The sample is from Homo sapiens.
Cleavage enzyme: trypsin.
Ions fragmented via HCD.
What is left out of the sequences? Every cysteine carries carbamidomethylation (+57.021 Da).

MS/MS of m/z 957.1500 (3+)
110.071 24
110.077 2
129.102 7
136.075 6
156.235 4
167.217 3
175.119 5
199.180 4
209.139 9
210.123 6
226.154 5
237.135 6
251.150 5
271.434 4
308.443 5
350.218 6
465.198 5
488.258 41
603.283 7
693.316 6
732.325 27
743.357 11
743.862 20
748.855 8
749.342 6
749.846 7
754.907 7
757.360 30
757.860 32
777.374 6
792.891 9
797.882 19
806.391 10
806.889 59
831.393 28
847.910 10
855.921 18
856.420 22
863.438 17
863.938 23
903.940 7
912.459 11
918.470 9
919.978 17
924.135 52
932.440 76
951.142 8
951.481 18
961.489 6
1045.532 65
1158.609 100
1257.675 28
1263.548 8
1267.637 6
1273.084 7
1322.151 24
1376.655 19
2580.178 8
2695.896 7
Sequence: [+42.0106]-GKPNWEHLNEDLHVLITVEDAQNR
Reliability: 90%
Next best: none found
Mods: acetylation on the N-terminus
Molecular formula: C125H193N37O41
Calculated monoisotopic mass: 2868.4155 Da
Precursor mass error: +4.4 ppm
Source protein: KH domain-containing RNA-binding protein QKI (QKI, Q96PU8)
Neutral mass: 2868.428 Da
Stretches of unproven order: K2-H13, A21-N23
Explained peaks:
ion	m/z
imm. H	110.07
y1	175.12
int(HV-CO)	209.14
b2-H2O	210.12
int(KP)	226.15
int(HV)	237.14
int(HL)	251.15
int(LHV)	350.22
y4	488.26
y5	603.28
y6	732.33
b13-H2O++	797.88
y7	831.39
b14-NH3++	847.91
b14++	856.42
b15-H2O++	903.94
y23+++	924.14
y8	932.44
parent-H2O+++	951.14
parent-NH3+++	951.48
y9	1045.53
y10	1158.61
y11	1257.68